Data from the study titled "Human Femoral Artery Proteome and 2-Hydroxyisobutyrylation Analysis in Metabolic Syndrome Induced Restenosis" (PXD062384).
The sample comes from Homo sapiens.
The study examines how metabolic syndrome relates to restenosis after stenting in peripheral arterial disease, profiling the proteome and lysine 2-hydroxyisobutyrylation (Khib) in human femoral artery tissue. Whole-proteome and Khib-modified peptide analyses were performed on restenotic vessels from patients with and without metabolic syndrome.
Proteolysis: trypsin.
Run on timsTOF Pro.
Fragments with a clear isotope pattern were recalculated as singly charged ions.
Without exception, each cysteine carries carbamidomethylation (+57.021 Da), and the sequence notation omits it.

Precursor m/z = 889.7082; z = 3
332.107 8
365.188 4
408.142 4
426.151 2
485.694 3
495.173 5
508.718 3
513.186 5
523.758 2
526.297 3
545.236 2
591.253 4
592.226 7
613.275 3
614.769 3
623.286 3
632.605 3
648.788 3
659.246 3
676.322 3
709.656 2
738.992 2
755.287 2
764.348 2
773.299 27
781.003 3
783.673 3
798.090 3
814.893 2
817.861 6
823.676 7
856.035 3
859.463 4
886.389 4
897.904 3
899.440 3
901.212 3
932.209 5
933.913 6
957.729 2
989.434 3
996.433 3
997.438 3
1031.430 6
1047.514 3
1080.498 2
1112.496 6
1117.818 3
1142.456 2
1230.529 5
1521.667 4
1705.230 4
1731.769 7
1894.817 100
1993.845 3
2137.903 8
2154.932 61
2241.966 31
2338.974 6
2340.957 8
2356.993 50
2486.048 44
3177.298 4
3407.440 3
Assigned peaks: y3 +DEY 426.151 | y4 +S 513.186 | y6 +PY 773.299 | b3 +NLH 365.188 | b10^2+ 613.275 | b11^2+ +A 648.788 | b15 1731.769 | b16 +Y 1894.817 | b17^2+ +P 996.433 | b18 +Y 2154.932 | b19 +S 2241.966 | b20 +D 2356.993 | b21 +E 2486.048 | y3-H2O 408.142 | y4-H2O 495.173 | y6-H2O 755.287 | b18-NH3 2137.903 | b19-H2O^2+ 1112.496 | b20-H2O 2338.974 | internal-SDE 332.107 | internal-PYSDE 592.226
Match: NLHYFNSDSFASHPNYPYSDEY
Probability correct: 90%
Mods: none
Theoretical neutral mass: 2666.0986 Da
Precursor mass error: +1.6 ppm
Bond coverage: 10 of 21
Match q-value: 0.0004
Measured neutral mass: 2666.103 Da
Order not fixed by the main ion series: N1-H3, Y4-F10, S12-N15